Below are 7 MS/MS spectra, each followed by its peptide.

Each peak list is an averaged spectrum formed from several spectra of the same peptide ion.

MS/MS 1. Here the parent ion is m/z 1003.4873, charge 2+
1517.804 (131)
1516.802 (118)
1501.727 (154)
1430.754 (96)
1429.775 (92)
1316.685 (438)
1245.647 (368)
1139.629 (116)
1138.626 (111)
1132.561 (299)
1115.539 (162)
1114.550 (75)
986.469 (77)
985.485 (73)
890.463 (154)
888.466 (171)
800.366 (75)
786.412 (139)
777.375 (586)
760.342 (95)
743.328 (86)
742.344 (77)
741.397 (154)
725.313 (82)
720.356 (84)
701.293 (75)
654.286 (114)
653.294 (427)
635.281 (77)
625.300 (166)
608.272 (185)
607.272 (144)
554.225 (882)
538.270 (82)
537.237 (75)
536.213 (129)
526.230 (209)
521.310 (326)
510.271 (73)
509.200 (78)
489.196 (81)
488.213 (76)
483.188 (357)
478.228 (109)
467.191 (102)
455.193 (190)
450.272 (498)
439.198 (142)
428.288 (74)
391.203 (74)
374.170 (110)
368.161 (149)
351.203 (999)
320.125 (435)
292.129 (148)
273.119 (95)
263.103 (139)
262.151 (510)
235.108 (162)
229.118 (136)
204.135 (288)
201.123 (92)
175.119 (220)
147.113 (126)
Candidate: TGN[+0.9840]TDSLALQNIGLETDSR, near certain, 99%
Labelled peaks:
1517.804 (131) (y14+i)
1516.802 (118) (y14)
1501.727 (154) (unknown)
1430.754 (96) (unknown)
1429.775 (92) (y13)
1316.685 (438) (y12)
1245.647 (368) (y11)
1139.629 (116) (unknown)
1138.626 (111) (unknown)
1132.561 (299) (y10)
1115.539 (162) (y10-NH3)
1114.550 (75) (y10-H2O)
986.469 (77) (unknown)
985.485 (73) (unknown)
890.463 (154) (y8)
888.466 (171) (unknown)
800.366 (75) (unknown)
786.412 (139) (unknown)
777.375 (586) (y7)
760.342 (95) (y7-NH3)
743.328 (86) (b8-H2O)
742.344 (77) (unknown)
741.397 (154) (unknown)
725.313 (82) (unknown)
720.356 (84) (y6)
701.293 (75) (unknown)
654.286 (114) (unknown)
653.294 (427) (unknown)
635.281 (77) (unknown)
625.300 (166) (unknown)
608.272 (185) (unknown)
607.272 (144) (y5)
554.225 (882) (unknown)
538.270 (82) (unknown)
537.237 (75) (unknown)
536.213 (129) (unknown)
526.230 (209) (unknown)
521.310 (326) (unknown)
510.271 (73) (unknown)
509.200 (78) (unknown)
489.196 (81) (unknown)
488.213 (76) (unknown)
483.188 (357) (unknown)
478.228 (109) (y4)
467.191 (102) (unknown)
455.193 (190) (unknown)
450.272 (498) (unknown)
439.198 (142) (unknown)
428.288 (74) (unknown)
391.203 (74) (unknown)
374.170 (110) (unknown)
368.161 (149) (unknown)
351.203 (999) (unknown)
320.125 (435) (unknown)
292.129 (148) (unknown)
273.119 (95) (unknown)
263.103 (139) (unknown)
262.151 (510) (y2)
235.108 (162) (unknown)
229.118 (136) (unknown)
204.135 (288) (unknown)
201.123 (92) (unknown)
175.119 (220) (y1)
147.113 (126) (unknown)

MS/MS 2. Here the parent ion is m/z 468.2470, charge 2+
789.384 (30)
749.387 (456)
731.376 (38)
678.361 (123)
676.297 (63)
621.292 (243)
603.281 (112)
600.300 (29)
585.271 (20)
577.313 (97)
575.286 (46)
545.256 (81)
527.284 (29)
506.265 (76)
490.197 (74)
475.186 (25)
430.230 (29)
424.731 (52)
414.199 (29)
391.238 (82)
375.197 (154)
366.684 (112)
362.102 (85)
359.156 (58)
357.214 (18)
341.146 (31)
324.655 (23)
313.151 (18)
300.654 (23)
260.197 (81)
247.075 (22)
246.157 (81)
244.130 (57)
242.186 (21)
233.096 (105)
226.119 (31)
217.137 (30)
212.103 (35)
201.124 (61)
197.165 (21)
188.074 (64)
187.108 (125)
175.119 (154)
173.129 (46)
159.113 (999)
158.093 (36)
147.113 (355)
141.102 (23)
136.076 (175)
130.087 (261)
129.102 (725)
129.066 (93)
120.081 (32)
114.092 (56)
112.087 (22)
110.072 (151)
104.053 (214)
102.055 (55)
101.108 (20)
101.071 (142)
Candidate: SVKDDMLK, near certain, 99%
Labelled peaks:
789.384 (30) (b7)
749.387 (456) (y6)
731.376 (38) (y6-H2O)
678.361 (123) (unknown)
676.297 (63) (b6)
621.292 (243) (y5)
603.281 (112) (y5-H2O)
600.300 (29) (unknown)
585.271 (20) (unknown)
577.313 (97) (unknown)
575.286 (46) (unknown)
545.256 (81) (b5)
527.284 (29) (unknown)
506.265 (76) (y4)
490.197 (74) (internal KDDM)
475.186 (25) (internal DDML)
430.230 (29) (b4)
424.731 (52) (y7(2+))
414.199 (29) (unknown)
391.238 (82) (y3)
375.197 (154) (y6(2+))
366.684 (112) (y6-NH3(2+))
362.102 (85) (internal DDM)
359.156 (58) (internal KDD)
357.214 (18) (unknown)
341.146 (31) (unknown)
324.655 (23) (unknown)
313.151 (18) (unknown)
300.654 (23) (unknown)
260.197 (81) (y2)
247.075 (22) (internal DM)
246.157 (81) (unknown)
244.130 (57) (internal KD)
242.186 (21) (y2-H2O)
233.096 (105) (unknown)
226.119 (31) (unknown)
217.137 (30) (unknown)
212.103 (35) (unknown)
201.124 (61) (unknown)
197.165 (21) (unknown)
188.074 (64) (unknown)
187.108 (125) (b2)
175.119 (154) (unknown)
173.129 (46) (unknown)
159.113 (999) (a2)
158.093 (36) (unknown)
147.113 (355) (y1)
141.102 (23) (unknown)
136.076 (175) (unknown)
130.087 (261) (y1-NH3)
129.102 (725) (y1-H2O)
129.066 (93) (unknown)
120.081 (32) (unknown)
114.092 (56) (unknown)
112.087 (22) (unknown)
110.072 (151) (unknown)
104.053 (214) (immonium M)
102.055 (55) (unknown)
101.108 (20) (immonium K)
101.071 (142) (unknown)

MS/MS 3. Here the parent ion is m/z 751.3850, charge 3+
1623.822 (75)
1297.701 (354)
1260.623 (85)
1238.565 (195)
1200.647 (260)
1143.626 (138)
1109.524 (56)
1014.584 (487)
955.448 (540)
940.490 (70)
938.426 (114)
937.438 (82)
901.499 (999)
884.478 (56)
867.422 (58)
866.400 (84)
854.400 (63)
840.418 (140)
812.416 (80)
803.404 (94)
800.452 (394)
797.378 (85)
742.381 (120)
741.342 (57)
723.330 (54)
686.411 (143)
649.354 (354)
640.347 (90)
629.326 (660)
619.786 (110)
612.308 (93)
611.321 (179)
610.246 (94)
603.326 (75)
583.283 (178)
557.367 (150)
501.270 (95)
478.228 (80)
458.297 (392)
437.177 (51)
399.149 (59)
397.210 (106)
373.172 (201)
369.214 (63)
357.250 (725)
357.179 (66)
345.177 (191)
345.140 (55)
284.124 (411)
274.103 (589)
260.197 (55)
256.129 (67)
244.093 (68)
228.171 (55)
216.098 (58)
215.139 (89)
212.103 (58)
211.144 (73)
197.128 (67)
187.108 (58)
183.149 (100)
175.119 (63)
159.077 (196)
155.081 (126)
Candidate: TGDVKQPNDPGEITNEVTPIK, near certain, 99%
Labelled peaks:
1623.822 (75) (y15)
1297.701 (354) (y12)
1260.623 (85) (unknown)
1238.565 (195) (b12)
1200.647 (260) (y11)
1143.626 (138) (y10)
1109.524 (56) (b11)
1014.584 (487) (y9)
955.448 (540) (b9)
940.490 (70) (y17(2+))
938.426 (114) (b9-NH3)
937.438 (82) (b9-H2O)
901.499 (999) (y8)
884.478 (56) (y8-NH3)
867.422 (58) (unknown)
866.400 (84) (unknown)
854.400 (63) (unknown)
840.418 (140) (b8)
812.416 (80) (y15(2+))
803.404 (94) (y15-H2O(2+))
800.452 (394) (y7)
797.378 (85) (unknown)
742.381 (120) (unknown)
741.342 (57) (unknown)
723.330 (54) (unknown)
686.411 (143) (y6)
649.354 (354) (y12(2+))
640.347 (90) (y12-H2O(2+))
629.326 (660) (b6)
619.786 (110) (b12(2+))
612.308 (93) (internal PGEITN)
611.321 (179) (b6-H2O)
610.246 (94) (internal PNDPGE)
603.326 (75) (unknown)
583.283 (178) (unknown)
557.367 (150) (y5)
501.270 (95) (b5)
478.228 (80) (b9(2+))
458.297 (392) (y4)
437.177 (51) (unknown)
399.149 (59) (internal DPGE)
397.210 (106) (internal PGEI)
373.172 (201) (b4)
369.214 (63) (unknown)
357.250 (725) (y3)
357.179 (66) (unknown)
345.177 (191) (a4)
345.140 (55) (internal TNE)
284.124 (411) (internal PGE)
274.103 (589) (b3)
260.197 (55) (y2)
256.129 (67) (unknown)
244.093 (68) (internal NE)
228.171 (55) (internal VK)
216.098 (58) (internal TN)
215.139 (89) (internal IT)
212.103 (58) (internal PN)
211.144 (73) (internal PI)
197.128 (67) (internal IT-H2O)
187.108 (58) (unknown)
183.149 (100) (internal PI-CO)
175.119 (63) (unknown)
159.077 (196) (b2)
155.081 (126) (internal PG)

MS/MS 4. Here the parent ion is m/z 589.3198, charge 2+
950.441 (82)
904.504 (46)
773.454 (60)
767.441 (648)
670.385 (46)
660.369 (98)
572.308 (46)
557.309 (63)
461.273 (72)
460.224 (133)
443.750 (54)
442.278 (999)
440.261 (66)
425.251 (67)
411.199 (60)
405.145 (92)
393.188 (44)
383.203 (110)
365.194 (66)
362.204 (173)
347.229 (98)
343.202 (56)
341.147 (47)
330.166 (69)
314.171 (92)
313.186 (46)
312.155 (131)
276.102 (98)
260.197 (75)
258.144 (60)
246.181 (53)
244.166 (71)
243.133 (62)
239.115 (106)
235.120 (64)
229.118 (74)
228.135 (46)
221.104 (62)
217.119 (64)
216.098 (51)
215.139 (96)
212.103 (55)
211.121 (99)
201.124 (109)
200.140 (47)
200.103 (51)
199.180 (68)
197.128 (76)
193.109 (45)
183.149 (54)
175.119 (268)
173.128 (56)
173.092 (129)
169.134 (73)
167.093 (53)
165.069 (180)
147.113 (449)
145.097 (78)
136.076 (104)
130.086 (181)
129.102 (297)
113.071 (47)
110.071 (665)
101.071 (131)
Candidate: TATHPIDPVAR, near certain, 99%
Labelled peaks:
950.441 (82) (unknown)
904.504 (46) (y8)
773.454 (60) (unknown)
767.441 (648) (y7)
670.385 (46) (y6)
660.369 (98) (unknown)
572.308 (46) (unknown)
557.309 (63) (y5)
461.273 (72) (unknown)
460.224 (133) (unknown)
443.750 (54) (y8-H2O(2+))
442.278 (999) (y4)
440.261 (66) (unknown)
425.251 (67) (y4-NH3)
411.199 (60) (b4)
405.145 (92) (unknown)
393.188 (44) (b4-H2O)
383.203 (110) (a4)
365.194 (66) (unknown)
362.204 (173) (unknown)
347.229 (98) (unknown)
343.202 (56) (unknown)
341.147 (47) (unknown)
330.166 (69) (unknown)
314.171 (92) (unknown)
313.186 (46) (unknown)
312.155 (131) (internal DPV)
276.102 (98) (unknown)
260.197 (75) (unknown)
258.144 (60) (unknown)
246.181 (53) (unknown)
244.166 (71) (unknown)
243.133 (62) (unknown)
239.115 (106) (internal TH)
235.120 (64) (internal HP)
229.118 (74) (internal ID)
228.135 (46) (unknown)
221.104 (62) (internal TH-H2O)
217.119 (64) (unknown)
216.098 (51) (unknown)
215.139 (96) (unknown)
212.103 (55) (unknown)
211.121 (99) (internal TH-CO)
201.124 (109) (internal ID-CO)
200.140 (47) (unknown)
200.103 (51) (unknown)
199.180 (68) (unknown)
197.128 (76) (internal PV)
193.109 (45) (unknown)
183.149 (54) (unknown)
175.119 (268) (y1)
173.128 (56) (unknown)
173.092 (129) (b2)
169.134 (73) (internal PV-CO)
167.093 (53) (unknown)
165.069 (180) (unknown)
147.113 (449) (unknown)
145.097 (78) (a2)
136.076 (104) (unknown)
130.086 (181) (unknown)
129.102 (297) (unknown)
113.071 (47) (unknown)
110.071 (665) (immonium H)
101.071 (131) (unknown)

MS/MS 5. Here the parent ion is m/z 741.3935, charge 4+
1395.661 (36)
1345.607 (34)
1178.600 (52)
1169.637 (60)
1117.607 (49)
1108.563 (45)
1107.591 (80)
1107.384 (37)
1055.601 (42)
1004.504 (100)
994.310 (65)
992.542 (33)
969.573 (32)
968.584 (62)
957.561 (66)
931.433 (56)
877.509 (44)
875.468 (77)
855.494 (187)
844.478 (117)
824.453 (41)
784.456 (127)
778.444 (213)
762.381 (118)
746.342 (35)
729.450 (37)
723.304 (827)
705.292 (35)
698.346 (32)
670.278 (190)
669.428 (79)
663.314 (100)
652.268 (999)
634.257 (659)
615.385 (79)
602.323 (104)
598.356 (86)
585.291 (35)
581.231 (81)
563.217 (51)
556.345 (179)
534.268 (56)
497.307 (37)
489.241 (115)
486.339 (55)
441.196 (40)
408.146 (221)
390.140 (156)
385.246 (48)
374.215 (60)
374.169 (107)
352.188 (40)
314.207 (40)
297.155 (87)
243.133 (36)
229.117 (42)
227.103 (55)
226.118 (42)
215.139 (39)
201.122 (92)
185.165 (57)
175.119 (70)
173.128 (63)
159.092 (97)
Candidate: TGKPITPEAENAADWVLNSLADLPQAIK, very likely, 90%
Labelled peaks:
1395.661 (36) (b14)
1345.607 (34) (unknown)
1178.600 (52) (unknown)
1169.637 (60) (y11)
1117.607 (49) (unknown)
1108.563 (45) (unknown)
1107.591 (80) (unknown)
1107.384 (37) (unknown)
1055.601 (42) (y10)
1004.504 (100) (unknown)
994.310 (65) (unknown)
992.542 (33) (unknown)
969.573 (32) (y9+i)
968.584 (62) (y9)
957.561 (66) (unknown)
931.433 (56) (unknown)
877.509 (44) (unknown)
875.468 (77) (unknown)
855.494 (187) (y8)
844.478 (117) (unknown)
824.453 (41) (b8)
784.456 (127) (y7)
778.444 (213) (unknown)
762.381 (118) (unknown)
746.342 (35) (unknown)
729.450 (37) (unknown)
723.304 (827) (unknown)
705.292 (35) (unknown)
698.346 (32) (b14(2+))
670.278 (190) (unknown)
669.428 (79) (y6)
663.314 (100) (unknown)
652.268 (999) (unknown)
634.257 (659) (unknown)
615.385 (79) (unknown)
602.323 (104) (unknown)
598.356 (86) (b6)
585.291 (35) (unknown)
581.231 (81) (unknown)
563.217 (51) (unknown)
556.345 (179) (y5)
534.268 (56) (unknown)
497.307 (37) (b5)
489.241 (115) (unknown)
486.339 (55) (unknown)
441.196 (40) (unknown)
408.146 (221) (unknown)
390.140 (156) (unknown)
385.246 (48) (unknown)
374.215 (60) (unknown)
374.169 (107) (unknown)
352.188 (40) (unknown)
314.207 (40) (y3-NH3)
297.155 (87) (unknown)
243.133 (36) (unknown)
229.117 (42) (unknown)
227.103 (55) (unknown)
226.118 (42) (unknown)
215.139 (39) (unknown)
201.122 (92) (unknown)
185.165 (57) (unknown)
175.119 (70) (unknown)
173.128 (63) (unknown)
159.092 (97) (immonium W)

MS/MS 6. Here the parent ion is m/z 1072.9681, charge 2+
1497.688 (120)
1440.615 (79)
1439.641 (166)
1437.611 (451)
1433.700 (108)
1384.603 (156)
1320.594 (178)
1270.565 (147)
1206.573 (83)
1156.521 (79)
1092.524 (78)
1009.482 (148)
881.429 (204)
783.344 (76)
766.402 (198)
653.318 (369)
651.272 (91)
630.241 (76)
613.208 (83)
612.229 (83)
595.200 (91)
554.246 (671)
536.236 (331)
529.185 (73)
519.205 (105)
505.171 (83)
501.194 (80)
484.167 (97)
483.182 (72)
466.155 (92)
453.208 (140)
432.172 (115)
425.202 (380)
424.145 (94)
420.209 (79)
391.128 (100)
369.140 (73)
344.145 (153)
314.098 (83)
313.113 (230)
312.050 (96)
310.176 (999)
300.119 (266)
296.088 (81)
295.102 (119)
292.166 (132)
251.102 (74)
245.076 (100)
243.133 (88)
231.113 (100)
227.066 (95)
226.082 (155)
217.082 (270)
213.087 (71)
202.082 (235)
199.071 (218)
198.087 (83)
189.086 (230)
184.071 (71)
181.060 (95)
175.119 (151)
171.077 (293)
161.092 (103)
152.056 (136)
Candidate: TSQN[+0.9840]SELNNM[+15.9949]QDLVEDYK, very likely, 95%
Labelled peaks:
1497.688 (120) (y12)
1440.615 (79) (unknown)
1439.641 (166) (unknown)
1437.611 (451) (unknown)
1433.700 (108) (y12-CH4SO)
1384.603 (156) (y11)
1320.594 (178) (y11-CH4SO)
1270.565 (147) (y10)
1206.573 (83) (y10-CH4SO)
1156.521 (79) (y9)
1092.524 (78) (y9-CH4SO)
1009.482 (148) (y8)
881.429 (204) (y7)
783.344 (76) (unknown)
766.402 (198) (y6)
653.318 (369) (y5)
651.272 (91) (unknown)
630.241 (76) (b6-H2O)
613.208 (83) (unknown)
612.229 (83) (unknown)
595.200 (91) (unknown)
554.246 (671) (y4)
536.236 (331) (y4-H2O)
529.185 (73) (unknown)
519.205 (105) (b5)
505.171 (83) (internal NM[+15.9949]QD)
501.194 (80) (b5-H2O)
484.167 (97) (unknown)
483.182 (72) (unknown)
466.155 (92) (unknown)
453.208 (140) (unknown)
432.172 (115) (b4)
425.202 (380) (y3)
424.145 (94) (unknown)
420.209 (79) (unknown)
391.128 (100) (internal M[+15.9949]QD)
369.140 (73) (unknown)
344.145 (153) (internal VED)
314.098 (83) (unknown)
313.113 (230) (unknown)
312.050 (96) (unknown)
310.176 (999) (y2)
300.119 (266) (b3-NH3)
296.088 (81) (unknown)
295.102 (119) (unknown)
292.166 (132) (y2-H2O)
251.102 (74) (unknown)
245.076 (100) (internal ED)
243.133 (88) (internal EL)
231.113 (100) (unknown)
227.066 (95) (internal ED-H2O)
226.082 (155) (unknown)
217.082 (270) (internal SE)
213.087 (71) (unknown)
202.082 (235) (unknown)
199.071 (218) (internal SE-H2O)
198.087 (83) (unknown)
189.086 (230) (b2)
184.071 (71) (unknown)
181.060 (95) (unknown)
175.119 (151) (unknown)
171.077 (293) (b2-H2O)
161.092 (103) (a2)
152.056 (136) (unknown)

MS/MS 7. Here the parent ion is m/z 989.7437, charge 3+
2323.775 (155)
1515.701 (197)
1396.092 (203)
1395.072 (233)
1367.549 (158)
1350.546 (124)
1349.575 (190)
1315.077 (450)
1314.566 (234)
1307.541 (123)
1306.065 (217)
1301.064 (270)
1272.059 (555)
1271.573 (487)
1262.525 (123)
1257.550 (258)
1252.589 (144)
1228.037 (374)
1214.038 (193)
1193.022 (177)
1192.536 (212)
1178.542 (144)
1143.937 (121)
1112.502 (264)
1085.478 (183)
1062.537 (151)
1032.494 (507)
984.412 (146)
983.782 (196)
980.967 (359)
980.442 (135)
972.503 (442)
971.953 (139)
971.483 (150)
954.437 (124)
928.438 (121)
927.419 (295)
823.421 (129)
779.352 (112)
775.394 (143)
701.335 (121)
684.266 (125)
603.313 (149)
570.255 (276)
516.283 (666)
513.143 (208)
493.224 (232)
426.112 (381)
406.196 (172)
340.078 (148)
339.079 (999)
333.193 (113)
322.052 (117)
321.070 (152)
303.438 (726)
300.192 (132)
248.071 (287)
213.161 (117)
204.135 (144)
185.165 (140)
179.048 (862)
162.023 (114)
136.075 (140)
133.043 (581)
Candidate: TTC[+57.0215]YRPTC[+57.0215]VISTC[+57.0215]PRPLC[+57.0215]C[+57.0215]ASSC[+57.0215]C[+57.0215], near certain, 99%
Labelled peaks:
2323.775 (155) (unknown)
1515.701 (197) (unknown)
1396.092 (203) (unknown)
1395.072 (233) (b23(2+))
1367.549 (158) (y11)
1350.546 (124) (y11-NH3)
1349.575 (190) (unknown)
1315.077 (450) (b22(2+))
1314.566 (234) (unknown)
1307.541 (123) (unknown)
1306.065 (217) (b22-H2O(2+))
1301.064 (270) (unknown)
1272.059 (555) (b21(2+)+i)
1271.573 (487) (b21(2+))
1262.525 (123) (b21-H2O(2+))
1257.550 (258) (unknown)
1252.589 (144) (b10)
1228.037 (374) (b20(2+))
1214.038 (193) (unknown)
1193.022 (177) (b19(2+)+i)
1192.536 (212) (b19(2+))
1178.542 (144) (unknown)
1143.937 (121) (unknown)
1112.502 (264) (b18(2+))
1085.478 (183) (unknown)
1062.537 (151) (unknown)
1032.494 (507) (b17(2+))
984.412 (146) (unknown)
983.782 (196) (unknown)
980.967 (359) (unknown)
980.442 (135) (unknown)
972.503 (442) (unknown)
971.953 (139) (unknown)
971.483 (150) (unknown)
954.437 (124) (unknown)
928.438 (121) (unknown)
927.419 (295) (b15(2+))
823.421 (129) (unknown)
779.352 (112) (b6)
775.394 (143) (unknown)
701.335 (121) (unknown)
684.266 (125) (y11(2+))
603.313 (149) (unknown)
570.255 (276) (b9(2+))
516.283 (666) (unknown)
513.143 (208) (y4)
493.224 (232) (unknown)
426.112 (381) (y3)
406.196 (172) (unknown)
340.078 (148) (y2+i)
339.079 (999) (y2)
333.193 (113) (unknown)
322.052 (117) (unknown)
321.070 (152) (y2-H2O)
303.438 (726) (unknown)
300.192 (132) (internal VIS)
248.071 (287) (internal SC[+57.0215])
213.161 (117) (internal VI)
204.135 (144) (unknown)
185.165 (140) (internal VI-CO)
179.048 (862) (y1)
162.023 (114) (unknown)
136.075 (140) (immonium Y)
133.043 (581) (immonium C(cam))

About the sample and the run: The origin of the sample is Escherichia coli. Fragmentation technique: HCD.